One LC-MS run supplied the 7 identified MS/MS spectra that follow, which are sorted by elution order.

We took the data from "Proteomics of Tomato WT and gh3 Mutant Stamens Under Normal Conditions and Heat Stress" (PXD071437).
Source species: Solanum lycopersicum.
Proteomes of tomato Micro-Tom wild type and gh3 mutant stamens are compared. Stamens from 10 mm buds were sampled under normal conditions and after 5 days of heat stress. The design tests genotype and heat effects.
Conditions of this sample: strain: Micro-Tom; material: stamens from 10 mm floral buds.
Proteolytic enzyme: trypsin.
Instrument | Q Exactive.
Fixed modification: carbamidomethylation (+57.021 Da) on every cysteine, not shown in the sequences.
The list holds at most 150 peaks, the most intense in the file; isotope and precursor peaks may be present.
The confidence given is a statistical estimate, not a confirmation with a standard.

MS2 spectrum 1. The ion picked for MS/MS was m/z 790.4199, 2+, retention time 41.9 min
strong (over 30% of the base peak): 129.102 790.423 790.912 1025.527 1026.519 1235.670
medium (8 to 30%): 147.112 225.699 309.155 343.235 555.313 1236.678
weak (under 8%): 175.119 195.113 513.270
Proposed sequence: KSEPIPEVNNEPVK
Chance of being right: 0.90
Theoretical neutral mass: 1578.8253 Da; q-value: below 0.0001; Stretches of unproven order: K1-E3, P4-I5, P6-E11, P12-V13
Peak labels: 129.102 (y1-H2O) | 147.112 (y1) | 343.235 (y3) | 513.270 (y9++) | 555.313 (b5) | 790.423 (precursor++) | 1025.527 (y9) | 1235.670 (y11) | 1236.678 (y11 13C)

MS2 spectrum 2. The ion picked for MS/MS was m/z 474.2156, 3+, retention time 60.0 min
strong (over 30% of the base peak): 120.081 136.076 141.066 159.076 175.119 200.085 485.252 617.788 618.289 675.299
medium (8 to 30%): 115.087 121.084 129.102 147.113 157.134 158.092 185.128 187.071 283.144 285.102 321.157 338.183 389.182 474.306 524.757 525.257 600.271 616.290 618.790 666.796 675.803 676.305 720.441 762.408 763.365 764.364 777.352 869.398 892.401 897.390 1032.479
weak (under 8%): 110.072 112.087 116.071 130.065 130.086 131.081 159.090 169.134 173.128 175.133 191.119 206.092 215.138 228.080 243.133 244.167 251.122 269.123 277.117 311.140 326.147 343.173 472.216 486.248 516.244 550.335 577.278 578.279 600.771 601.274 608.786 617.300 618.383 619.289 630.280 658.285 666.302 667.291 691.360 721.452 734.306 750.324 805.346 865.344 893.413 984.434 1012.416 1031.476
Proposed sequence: ADGEREFMFYR
Chance of being right: 0.99
Theoretical neutral mass: 1419.6241 Da; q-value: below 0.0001; Organism: Solanum lycopersicum; Stretches of unproven order: G3-E4
Peak labels: 112.087 (Imm-R-NH3) | 120.081 (Imm-F) | 121.084 (Imm-F 13C) | 136.076 (Imm-Y) | 158.092 (y1-NH3) | 159.076 (a2) | 175.119 (y1) | 187.071 (b2) | 243.133 (y3++) | 277.117 (internal-EF) | 283.144 (internal-FY-CO) | 311.140 (internal-FY) | 321.157 (y2-NH3) | 338.183 (y2) | 343.173 (internal-GER) | 472.216 (internal-GERE) | 485.252 (y3) | 516.244 (y7-NH3++) | 524.757 (y7++) | 525.257 (y7++ 13C) | 608.786 (y9-H2O++) | 616.290 (y4) | 617.788 (y9++) | 618.289 (y9++ 13C) | 618.790 (y9++ 13C2) | 619.289 (y9++ 13C3) | 630.280 (a6) | 658.285 (b6) | 666.302 (y10-H2O++) | 666.796 (y10-NH3++) | 675.299 (y10++) | 675.803 (y10++ 13C) | 676.305 (y10++ 13C2) | 763.365 (y5) | 764.364 (y5 13C) | 777.352 (a7) | 805.346 (b7) | 892.401 (y6) | 1031.476 (y7-NH3)

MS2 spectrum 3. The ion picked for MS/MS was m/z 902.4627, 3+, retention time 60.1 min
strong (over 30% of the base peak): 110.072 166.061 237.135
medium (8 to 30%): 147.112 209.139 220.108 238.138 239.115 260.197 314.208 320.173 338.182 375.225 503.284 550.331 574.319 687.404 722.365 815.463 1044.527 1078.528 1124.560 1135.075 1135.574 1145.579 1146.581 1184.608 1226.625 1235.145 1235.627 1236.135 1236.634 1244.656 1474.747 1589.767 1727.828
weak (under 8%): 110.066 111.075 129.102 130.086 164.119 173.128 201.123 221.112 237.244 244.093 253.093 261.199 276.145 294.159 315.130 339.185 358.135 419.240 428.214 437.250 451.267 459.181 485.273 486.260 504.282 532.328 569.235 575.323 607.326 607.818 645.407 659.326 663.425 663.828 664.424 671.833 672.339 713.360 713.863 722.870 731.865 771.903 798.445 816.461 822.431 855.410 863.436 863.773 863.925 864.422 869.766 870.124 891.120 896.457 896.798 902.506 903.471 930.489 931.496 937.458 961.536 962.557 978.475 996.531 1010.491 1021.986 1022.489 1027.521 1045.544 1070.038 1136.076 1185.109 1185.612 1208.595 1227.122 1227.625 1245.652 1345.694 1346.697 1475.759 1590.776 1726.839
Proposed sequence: VHTVLISTQHDETVTNDQIAQDLK
Chance of being right: 0.99
Theoretical neutral mass: 2704.3668 Da; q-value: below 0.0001; Organism: Solanum lycopersicum; Stretches of unproven order: V1-H2, T8-Q9
Peak labels: 110.066 (b2-H2O++) | 110.072 (Imm-H) | 111.075 (Imm-H 13C) | 129.102 (y1-H2O) | 130.086 (y1-NH3) | 147.112 (y1) | 173.128 (internal-TV-CO) | 201.123 (internal-TV) | 209.139 (a2) | 237.135 (b2) | 238.138 (b2 13C) | 239.115 (internal-HT) | 244.093 (internal-DQ) | 253.093 (internal-HD) | 260.197 (y2) | 261.199 (y2 13C) | 314.208 (internal-TVL) | 315.130 (internal-AQD) | 320.173 (b3-H2O) | 338.182 (b3) | 339.185 (b3 13C) | 358.135 (internal-NDQ) | 375.225 (y3) | 419.240 (b4-H2O) | 428.214 (internal-DQIA) | 437.250 (b4) | 451.267 (internal-HTVL) | 459.181 (internal-TNDQ) | 485.273 (y4-H2O) | 486.260 (y4-NH3) | 503.284 (y4) | 532.328 (b5-H2O) | 550.331 (b5) | 574.319 (y5) | 575.323 (y5 13C) | 607.326 (b11-H2O++) | 607.818 (b11-NH3++) | 645.407 (b6-H2O) | 663.425 (b6) | 664.424 (b6 13C) | 671.833 (b12-H2O++) | 672.339 (b12-H2O++ 13C) | 687.404 (y6) | 722.365 (b13-H2O++) | 722.870 (b13-H2O++ 13C) | 771.903 (b14-H2O++) | 798.445 (y7-NH3) | 815.463 (y7) | 816.461 (y7 13C) | 822.431 (b15-H2O++) | 855.410 (y15-NH3++) | 863.925 (y15++) | 896.457 (precursor-H2O+++) | 896.798 (precursor-NH3+++) | 930.489 (y8) | 931.496 (y8 13C) | 937.458 (b17-NH3++) | 961.536 (b9-H2O) | 978.475 (y17++) | 1021.986 (y18++) | 1022.489 (y18++ 13C) | 1027.521 (y9-NH3) | 1044.527 (y9) | 1078.528 (y19++) | 1135.075 (y20++) | 1135.574 (y20++ 13C) | 1136.076 (y20++ 13C2) | 1145.579 (y10) | 1146.581 (y10 13C) | 1184.608 (y21++) | 1185.109 (y21++ 13C) | 1185.612 (y21++ 13C2) | 1226.625 (y11-H2O) | 1227.625 (y11-H2O 13C) | 1235.145 (y22++) | 1244.656 (y11) | 1245.652 (y11 13C) | 1345.694 (y12) | 1346.697 (y12 13C) | 1474.747 (y13) | 1475.759 (y13 13C) | 1589.767 (y14) | 1590.776 (y14 13C) | 1726.839 (y15)

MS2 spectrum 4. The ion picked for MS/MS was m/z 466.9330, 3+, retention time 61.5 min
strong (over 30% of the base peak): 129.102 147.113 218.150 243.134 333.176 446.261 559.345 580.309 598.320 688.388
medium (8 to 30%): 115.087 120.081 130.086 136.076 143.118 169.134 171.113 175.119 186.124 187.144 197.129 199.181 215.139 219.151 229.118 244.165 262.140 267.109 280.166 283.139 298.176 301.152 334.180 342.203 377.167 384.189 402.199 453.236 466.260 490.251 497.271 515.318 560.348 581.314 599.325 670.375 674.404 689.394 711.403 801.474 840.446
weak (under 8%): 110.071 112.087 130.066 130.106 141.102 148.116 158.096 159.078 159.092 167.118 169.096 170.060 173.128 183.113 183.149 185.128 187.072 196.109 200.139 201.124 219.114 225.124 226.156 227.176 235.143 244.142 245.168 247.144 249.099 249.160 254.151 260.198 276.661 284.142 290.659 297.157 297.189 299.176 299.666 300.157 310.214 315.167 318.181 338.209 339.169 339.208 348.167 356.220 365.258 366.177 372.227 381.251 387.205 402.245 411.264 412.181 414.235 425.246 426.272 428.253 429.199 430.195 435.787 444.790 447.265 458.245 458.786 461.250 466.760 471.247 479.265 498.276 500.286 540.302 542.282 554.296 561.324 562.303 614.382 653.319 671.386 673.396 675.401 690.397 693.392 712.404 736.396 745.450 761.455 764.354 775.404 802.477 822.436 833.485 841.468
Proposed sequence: DGKPVTIELIDAK
Chance of being right: 0.99
Theoretical neutral mass: 1397.7766 Da; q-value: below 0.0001; Organism: Solanum lycopersicum; Stretches of unproven order: D1-K3, P4-V5
Peak labels: 129.102 (y1-H2O) | 130.086 (y1-NH3) | 130.106 (y1-H2O 13C) | 147.113 (y1) | 148.116 (y1 13C) | 159.078 (internal-DA-CO) | 169.134 (internal-PV-CO) | 186.124 (internal-GK) | 187.072 (internal-DA) | 187.144 (internal-TI-CO) | 197.129 (internal-PV) | 199.181 (internal-LI-CO) | 200.139 (y2-H2O) | 201.124 (y2-NH3) | 215.139 (internal-TI) | 218.150 (y2) | 219.151 (y2 13C) | 225.124 (internal-IE-H2O) | 226.156 (internal-KP) | 227.176 (internal-LI) | 229.118 (internal-ID) | 243.134 (internal-IE) | 280.166 (internal-PVT-H2O) | 283.139 (b3-H2O) | 284.142 (b3-H2O 13C) | 290.659 (b6-H2O++) | 298.176 (internal-PVT) | 299.176 (internal-PVT 13C) | 299.666 (b6++) | 300.157 (internal-IDA) | 301.152 (b3) | 315.167 (y3-H2O) | 333.176 (y3) | 334.180 (y3 13C) | 338.209 (internal-IEL-H2O) | 342.203 (internal-LID) | 356.220 (internal-IEL) | 411.264 (internal-PVTI) | 426.272 (internal-KPVT) | 428.253 (y4-H2O) | 446.261 (y4) | 447.265 (y4 13C) | 471.247 (internal-ELID) | 479.265 (b5-H2O) | 497.271 (b5) | 498.276 (b5 13C) | 540.302 (internal-PVTIE) | 559.345 (y5) | 560.348 (y5 13C) | 580.309 (b6-H2O) | 581.314 (b6-H2O 13C) | 598.320 (b6) | 599.325 (b6 13C) | 670.375 (y6-H2O) | 688.388 (y6) | 689.394 (y6 13C) | 690.397 (y6 13C2) | 693.392 (b7-H2O) | 711.403 (b7) | 712.404 (b7 13C) | 801.474 (y7) | 802.477 (y7 13C) | 822.436 (b8-H2O) | 840.446 (b8)

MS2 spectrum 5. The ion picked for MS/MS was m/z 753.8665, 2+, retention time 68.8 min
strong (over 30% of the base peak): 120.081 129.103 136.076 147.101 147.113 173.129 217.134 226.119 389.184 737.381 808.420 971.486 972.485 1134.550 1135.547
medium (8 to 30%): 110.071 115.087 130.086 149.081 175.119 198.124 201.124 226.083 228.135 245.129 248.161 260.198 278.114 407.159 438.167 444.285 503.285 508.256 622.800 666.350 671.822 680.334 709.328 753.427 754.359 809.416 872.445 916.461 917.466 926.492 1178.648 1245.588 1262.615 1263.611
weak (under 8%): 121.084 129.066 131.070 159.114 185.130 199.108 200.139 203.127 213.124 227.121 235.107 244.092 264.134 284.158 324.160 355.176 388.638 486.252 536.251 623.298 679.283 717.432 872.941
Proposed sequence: FPQYYAAYNELK
Chance of being right: 0.99
Theoretical neutral mass: 1505.7191 Da; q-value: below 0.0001; Organism: Solanum lycopersicum; Stretches of unproven order: N9-E10
Peak labels: 120.081 (Imm-F) | 121.084 (Imm-F 13C) | 129.103 (y1-H2O) | 130.086 (y1-NH3) | 136.076 (Imm-Y) | 147.113 (y1) | 198.124 (internal-PQ-CO) | 217.134 (a2) | 226.083 (internal-NE-H2O) | 226.119 (internal-PQ) | 227.121 (internal-PQ 13C) | 235.107 (internal-YA) | 244.092 (internal-NE) | 245.129 (b2) | 260.198 (y2) | 278.114 (internal-YN) | 355.176 (b3-H2O) | 389.184 (internal-PQY) | 407.159 (internal-YNE) | 486.252 (y8++) | 503.285 (y4) | 508.256 (a4) | 536.251 (b4) | 622.800 (y10-H2O++) | 623.298 (y10-H2O++ 13C) | 666.350 (y5) | 671.822 (y11-NH3++) | 680.334 (y11++) | 737.381 (y6) | 808.420 (y7) | 971.486 (y8) | 972.485 (y8 13C) | 1134.550 (y9) | 1135.547 (y9 13C) | 1245.588 (y10-NH3) | 1262.615 (y10) | 1263.611 (y10 13C)

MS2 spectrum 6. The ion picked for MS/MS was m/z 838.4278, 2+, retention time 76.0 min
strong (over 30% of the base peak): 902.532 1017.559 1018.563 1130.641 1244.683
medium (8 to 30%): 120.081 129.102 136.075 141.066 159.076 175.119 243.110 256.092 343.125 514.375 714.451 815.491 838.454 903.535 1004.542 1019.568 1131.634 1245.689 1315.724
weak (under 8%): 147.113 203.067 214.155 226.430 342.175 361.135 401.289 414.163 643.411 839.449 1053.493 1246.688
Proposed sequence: ASDSANLDSTAELLIR
Chance of being right: 0.99
Theoretical neutral mass: 1674.8424 Da; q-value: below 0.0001; Organism: Solanum lycopersicum; Stretches of unproven order: A1-S2, D3-S4
Peak labels: 141.066 (b2-H2O) | 159.076 (b2) | 175.119 (y1) | 203.067 (internal-SD) | 256.092 (b3-H2O) | 343.125 (b4-H2O) | 361.135 (b4) | 401.289 (y3) | 414.163 (b5-H2O) | 514.375 (y4) | 643.411 (y5) | 714.451 (y6) | 815.491 (y7) | 902.532 (y8) | 903.535 (y8 13C) | 1017.559 (y9) | 1018.563 (y9 13C) | 1019.568 (y9 13C2) | 1130.641 (y10) | 1244.683 (y11) | 1245.689 (y11 13C) | 1246.688 (y11 13C2) | 1315.724 (y12)

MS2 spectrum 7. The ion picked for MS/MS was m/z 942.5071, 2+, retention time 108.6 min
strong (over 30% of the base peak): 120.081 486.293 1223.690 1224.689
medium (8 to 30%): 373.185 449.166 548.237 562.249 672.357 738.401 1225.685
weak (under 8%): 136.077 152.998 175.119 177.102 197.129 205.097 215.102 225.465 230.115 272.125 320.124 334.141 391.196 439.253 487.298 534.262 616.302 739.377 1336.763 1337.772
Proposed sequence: VDGFEIPLDLIGEPLEK
Chance of being right: 0.90
Theoretical neutral mass: 1882.9928 Da; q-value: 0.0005; Organism: Solanum lycopersicum; Stretches of unproven order: V1-D2, F4-E5, P7-I11, G12-E13, P14-K17
Peak labels: 120.081 (Imm-F) | 177.102 (internal-GF-CO) | 205.097 (internal-GF) | 215.102 (b2) | 272.125 (b3) | 320.124 (internal-DGF) | 334.141 (internal-GFE) | 439.253 (internal-IPLD) | 449.166 (internal-DGFE) | 486.293 (y4) | 487.298 (y4 13C) | 548.237 (b5) | 672.357 (y6) | 1223.690 (y11) | 1224.689 (y11 13C) | 1225.685 (y11 13C2) | 1336.763 (y12) | 1337.772 (y12 13C)